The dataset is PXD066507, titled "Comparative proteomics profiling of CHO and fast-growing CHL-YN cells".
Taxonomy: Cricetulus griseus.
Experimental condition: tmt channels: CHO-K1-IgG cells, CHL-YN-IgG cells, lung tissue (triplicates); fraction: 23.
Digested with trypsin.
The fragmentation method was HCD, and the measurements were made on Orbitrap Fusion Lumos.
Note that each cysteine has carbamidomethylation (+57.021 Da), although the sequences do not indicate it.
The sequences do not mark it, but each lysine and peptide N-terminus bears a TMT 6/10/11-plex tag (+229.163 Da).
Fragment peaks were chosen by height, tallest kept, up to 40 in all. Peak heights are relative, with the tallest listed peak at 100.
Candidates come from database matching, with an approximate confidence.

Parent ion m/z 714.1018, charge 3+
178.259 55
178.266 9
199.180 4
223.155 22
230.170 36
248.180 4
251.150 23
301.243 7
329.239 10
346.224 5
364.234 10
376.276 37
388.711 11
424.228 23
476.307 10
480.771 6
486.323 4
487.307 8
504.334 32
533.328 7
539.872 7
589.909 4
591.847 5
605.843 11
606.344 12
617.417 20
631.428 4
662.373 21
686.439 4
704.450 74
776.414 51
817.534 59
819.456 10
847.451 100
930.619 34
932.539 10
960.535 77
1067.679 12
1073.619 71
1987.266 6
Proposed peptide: VFGENAILHLISLQK (firm, 99%)
Formula: C94[13C]8H168N22[15N]2O25 | Calculated mass: 2139.2822 Da | Precursor mass error: +0.7 ppm | Intensity explained: 84% | Cleavages seen: 14 of 14 | Observed mass: 2139.284 Da | Stretches of unproven order: none
Matched peaks: y1 376.276; y2 504.334; y3 617.417; y4 704.450; y5 817.534; y6 930.619; y7 1067.679; b1 329.239; b2 476.307; b3 533.328; b4 662.373; b5 776.414; b6 847.451; b7 960.535; b8 1073.619; b9²⁺ 605.843; y2-H2O 486.323; y2-NH3 487.307; y4-H2O 686.439; a1 301.243; a6 819.456; a7 932.539; internal LH-CO 223.155; internal LH 251.150; internal ILH 364.234; tag ion 230.170; b9²⁺ iso1 606.344